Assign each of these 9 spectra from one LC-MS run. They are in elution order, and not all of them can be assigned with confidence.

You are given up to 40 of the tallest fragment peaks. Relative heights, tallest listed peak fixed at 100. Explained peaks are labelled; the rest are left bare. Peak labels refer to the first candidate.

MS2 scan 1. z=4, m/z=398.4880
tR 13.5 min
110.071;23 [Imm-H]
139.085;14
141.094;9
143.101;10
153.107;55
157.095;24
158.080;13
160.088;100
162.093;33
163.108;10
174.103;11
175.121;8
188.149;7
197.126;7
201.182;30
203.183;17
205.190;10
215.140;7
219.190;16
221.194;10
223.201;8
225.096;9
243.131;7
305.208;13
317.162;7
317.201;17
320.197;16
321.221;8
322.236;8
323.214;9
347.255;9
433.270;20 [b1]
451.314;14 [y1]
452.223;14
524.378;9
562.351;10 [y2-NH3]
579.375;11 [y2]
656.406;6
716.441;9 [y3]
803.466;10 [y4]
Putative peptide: [iTRAQ8plex]-QLEISHQK[iTRAQ8plex]
Match confidence: 0.80
Observed mass: 1589.923 Da

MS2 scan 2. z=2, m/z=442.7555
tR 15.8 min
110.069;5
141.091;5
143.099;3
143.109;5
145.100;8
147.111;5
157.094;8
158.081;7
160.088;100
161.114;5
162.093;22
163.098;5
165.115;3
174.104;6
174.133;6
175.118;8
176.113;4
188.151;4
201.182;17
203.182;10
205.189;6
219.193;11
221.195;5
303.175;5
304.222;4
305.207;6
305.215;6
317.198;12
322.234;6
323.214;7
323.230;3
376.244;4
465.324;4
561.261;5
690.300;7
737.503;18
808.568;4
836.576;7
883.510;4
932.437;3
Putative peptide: no reliable match
Observed mass: 883.496 Da

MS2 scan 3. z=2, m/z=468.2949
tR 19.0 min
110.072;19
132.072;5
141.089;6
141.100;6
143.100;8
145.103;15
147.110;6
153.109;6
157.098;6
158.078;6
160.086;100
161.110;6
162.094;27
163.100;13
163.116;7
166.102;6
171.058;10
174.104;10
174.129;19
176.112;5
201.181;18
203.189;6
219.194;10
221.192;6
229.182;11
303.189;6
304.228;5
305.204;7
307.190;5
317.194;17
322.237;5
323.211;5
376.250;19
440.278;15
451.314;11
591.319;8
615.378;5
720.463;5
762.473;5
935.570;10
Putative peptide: no reliable match
Observed mass: 934.575 Da

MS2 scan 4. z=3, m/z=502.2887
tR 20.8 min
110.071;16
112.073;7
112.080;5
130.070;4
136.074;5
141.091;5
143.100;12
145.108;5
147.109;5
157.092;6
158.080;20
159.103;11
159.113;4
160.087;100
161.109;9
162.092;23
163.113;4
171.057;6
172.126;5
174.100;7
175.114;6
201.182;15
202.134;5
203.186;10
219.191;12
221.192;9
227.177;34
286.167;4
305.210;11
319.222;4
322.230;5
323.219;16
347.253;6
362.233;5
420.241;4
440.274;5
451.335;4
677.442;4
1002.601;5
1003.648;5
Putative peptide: not identified
Observed mass: 1503.844 Da

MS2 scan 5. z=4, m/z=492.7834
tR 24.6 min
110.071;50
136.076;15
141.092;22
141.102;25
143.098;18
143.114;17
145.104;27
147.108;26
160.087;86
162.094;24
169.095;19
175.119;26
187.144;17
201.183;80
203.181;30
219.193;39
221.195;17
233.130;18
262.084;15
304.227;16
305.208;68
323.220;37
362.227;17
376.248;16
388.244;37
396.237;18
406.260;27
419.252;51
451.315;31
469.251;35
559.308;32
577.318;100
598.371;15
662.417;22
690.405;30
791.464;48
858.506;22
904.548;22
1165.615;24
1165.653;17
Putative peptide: unidentified
Observed mass: 1967.104 Da

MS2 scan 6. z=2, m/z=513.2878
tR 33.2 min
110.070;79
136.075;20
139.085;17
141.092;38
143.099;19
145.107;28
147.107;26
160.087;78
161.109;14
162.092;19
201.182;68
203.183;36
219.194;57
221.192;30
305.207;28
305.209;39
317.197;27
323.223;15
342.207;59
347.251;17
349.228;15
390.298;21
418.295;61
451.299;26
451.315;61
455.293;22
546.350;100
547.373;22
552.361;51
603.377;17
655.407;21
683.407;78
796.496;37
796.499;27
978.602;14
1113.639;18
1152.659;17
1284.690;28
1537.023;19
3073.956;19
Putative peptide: no peptide assigned
Observed mass: 1024.561 Da

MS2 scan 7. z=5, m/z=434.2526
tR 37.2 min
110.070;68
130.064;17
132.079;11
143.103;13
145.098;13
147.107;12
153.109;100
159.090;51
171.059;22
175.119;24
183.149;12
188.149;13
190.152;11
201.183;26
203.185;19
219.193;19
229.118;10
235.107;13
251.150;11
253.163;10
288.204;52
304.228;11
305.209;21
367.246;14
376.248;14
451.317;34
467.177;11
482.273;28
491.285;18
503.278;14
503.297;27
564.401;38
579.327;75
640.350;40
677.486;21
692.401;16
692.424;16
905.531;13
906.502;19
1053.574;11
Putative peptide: unassigned
Observed mass: 2166.227 Da

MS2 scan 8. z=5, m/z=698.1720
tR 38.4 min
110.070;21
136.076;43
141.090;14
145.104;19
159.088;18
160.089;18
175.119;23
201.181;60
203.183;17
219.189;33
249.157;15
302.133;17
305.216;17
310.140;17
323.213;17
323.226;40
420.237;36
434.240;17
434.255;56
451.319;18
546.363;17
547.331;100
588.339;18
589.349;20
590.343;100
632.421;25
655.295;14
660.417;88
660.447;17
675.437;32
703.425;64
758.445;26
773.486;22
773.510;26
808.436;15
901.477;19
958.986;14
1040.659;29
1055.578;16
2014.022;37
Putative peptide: no peptide assigned
Observed mass: 3485.824 Da

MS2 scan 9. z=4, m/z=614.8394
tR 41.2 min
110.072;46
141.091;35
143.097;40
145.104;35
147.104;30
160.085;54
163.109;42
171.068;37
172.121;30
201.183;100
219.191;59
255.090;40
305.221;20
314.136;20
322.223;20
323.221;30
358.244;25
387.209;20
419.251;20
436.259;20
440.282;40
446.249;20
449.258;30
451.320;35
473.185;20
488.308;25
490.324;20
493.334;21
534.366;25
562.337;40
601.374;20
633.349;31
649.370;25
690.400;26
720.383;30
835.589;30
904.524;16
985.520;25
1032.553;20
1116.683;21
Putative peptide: no peptide assigned
Observed mass: 2455.328 Da

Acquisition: Organism of origin: Mus musculus. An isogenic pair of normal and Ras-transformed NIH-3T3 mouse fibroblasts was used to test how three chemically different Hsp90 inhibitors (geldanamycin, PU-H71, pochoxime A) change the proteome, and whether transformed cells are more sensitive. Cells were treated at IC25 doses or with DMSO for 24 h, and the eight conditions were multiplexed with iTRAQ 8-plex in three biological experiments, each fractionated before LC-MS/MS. Cell pellets after 24 h inhibitor or DMSO treatment; tryptic digestion, iTRAQ 8-plex labelling, peptide fractionation, LC-MS/MS on TripleTOF 5600, quantification with ProteinPilot. Sample conditions: material: cultured fibroblast cells; time: 24 h treatment; medium: DMEM with 10% fetal bovine serum; mixed in run: normal NIH-3T3 and Ras-transformed NIH-3T3 cells treated with vehicle (DMSO), geldanamycin, PU-H71 or pochoxime A. Cleaved with trypsin. What were the spectra measured on? TripleTOF 5600.